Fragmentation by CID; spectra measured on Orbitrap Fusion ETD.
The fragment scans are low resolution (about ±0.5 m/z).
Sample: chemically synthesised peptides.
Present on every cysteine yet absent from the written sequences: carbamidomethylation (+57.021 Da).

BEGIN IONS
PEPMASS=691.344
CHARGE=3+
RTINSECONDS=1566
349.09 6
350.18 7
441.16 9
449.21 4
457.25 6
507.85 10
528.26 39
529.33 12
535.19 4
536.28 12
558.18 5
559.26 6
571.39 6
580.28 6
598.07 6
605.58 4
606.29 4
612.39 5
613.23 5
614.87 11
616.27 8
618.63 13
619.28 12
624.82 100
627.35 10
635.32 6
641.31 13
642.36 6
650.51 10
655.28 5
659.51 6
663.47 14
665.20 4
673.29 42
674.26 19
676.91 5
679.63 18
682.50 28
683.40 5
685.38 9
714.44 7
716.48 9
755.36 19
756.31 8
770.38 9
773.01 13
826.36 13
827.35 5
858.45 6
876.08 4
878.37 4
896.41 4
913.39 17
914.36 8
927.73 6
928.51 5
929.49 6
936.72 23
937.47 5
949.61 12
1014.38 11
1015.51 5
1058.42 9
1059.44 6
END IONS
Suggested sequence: AEPRLFSQETSANISHER [0.99]
PTMs: none
Chemical formula: C87H138N28O31
Calculated monoisotopic mass: 2071.0083 Da
Share of listed intensity explained: 61%
Cleavages seen: 11 of 17
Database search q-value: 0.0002
Measured neutral mass: 2071.010 Da
Peak annotations: 441.16 y3; 507.85 y9^2; 528.26 y4; 529.33 y4+i; 580.28 b10^2; 614.87 b11-H2O^2; 624.82 y16^3; 627.35 y11-H2O^2 or b17-H2O^3; 641.31 y5; 642.36 y5+i; 650.51 b12-H2O^2; 659.51 b12^2; 679.63 y12^2; 685.38 parent-H2O^3; 714.44 b6; 716.48 b13^2; 755.36 y6; 756.31 y6+i; 773.01 b14^2; 826.36 y7; 827.35 y7+i; 896.41 y8-NH3; 913.39 y8; 914.36 y8+i; 929.49 b8; 936.72 y16^2; 949.61 b17^2; 1014.38 y9; 1015.51 y9+i; 1058.42 b9; 1059.44 b9+i